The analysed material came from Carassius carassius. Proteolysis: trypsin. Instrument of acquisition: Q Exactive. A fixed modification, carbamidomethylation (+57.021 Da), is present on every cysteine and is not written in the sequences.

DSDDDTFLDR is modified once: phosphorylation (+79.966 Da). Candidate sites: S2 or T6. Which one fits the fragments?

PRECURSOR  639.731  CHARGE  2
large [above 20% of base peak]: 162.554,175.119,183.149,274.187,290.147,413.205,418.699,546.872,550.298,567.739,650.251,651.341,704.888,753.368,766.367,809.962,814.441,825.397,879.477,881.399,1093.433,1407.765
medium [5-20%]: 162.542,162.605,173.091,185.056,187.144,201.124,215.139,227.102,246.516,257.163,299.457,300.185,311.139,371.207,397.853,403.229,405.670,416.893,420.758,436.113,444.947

Ion(s) y5 at 651.341, y6 at 766.367 and y7 at 881.399: match for S2, no match for T6. The modification is on S2: DS[Phospho]DDDTFLDR.

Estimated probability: 99%
Peak assignments:
175.119 → y1
290.147 → y2
403.229 → y3
550.298 → y4
651.341 → y5
766.367 → y6
881.399 → y7
185.056 → b2-H3PO4